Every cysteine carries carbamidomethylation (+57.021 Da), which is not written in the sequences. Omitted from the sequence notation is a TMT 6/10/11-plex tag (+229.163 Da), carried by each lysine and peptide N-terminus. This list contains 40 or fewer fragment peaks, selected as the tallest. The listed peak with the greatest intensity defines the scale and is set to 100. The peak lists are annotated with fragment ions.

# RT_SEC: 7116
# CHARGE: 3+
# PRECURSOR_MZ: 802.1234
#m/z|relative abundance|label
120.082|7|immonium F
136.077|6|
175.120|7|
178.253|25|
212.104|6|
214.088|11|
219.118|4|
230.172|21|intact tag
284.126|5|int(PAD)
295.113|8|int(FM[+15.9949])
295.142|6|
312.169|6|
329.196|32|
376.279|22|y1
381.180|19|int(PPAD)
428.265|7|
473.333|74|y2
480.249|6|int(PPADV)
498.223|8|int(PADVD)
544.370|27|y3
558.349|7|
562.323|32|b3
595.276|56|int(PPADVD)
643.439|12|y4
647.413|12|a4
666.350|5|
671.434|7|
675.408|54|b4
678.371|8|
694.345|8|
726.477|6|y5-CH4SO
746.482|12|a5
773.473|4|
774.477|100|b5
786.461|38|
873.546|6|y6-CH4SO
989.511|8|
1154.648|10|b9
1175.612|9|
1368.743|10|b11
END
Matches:
1. FGQIVPPADVDVFM[+15.9949]VAPK - confident
PTMs: oxidation on M14
Chemical formula: C107[13C]8H180N22[15N]2O29S
Backbone bonds with an ion: 9 of 17
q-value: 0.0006
Species: Desulfitobacterium hafniense
Neutral mass: 2403.348 Da
Specificity: one end was not made by the enzyme

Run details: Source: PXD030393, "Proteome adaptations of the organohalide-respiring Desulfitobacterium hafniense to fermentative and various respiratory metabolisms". Species of origin: Desulfitobacterium hafniense DCB-2. Sample conditions: strain: DCB-2; material: cells; extract: OFF-Gel peptide fraction; fraction: 01. The proteins had been digested by trypsin. Setup: Orbitrap Fusion Lumos, HCD.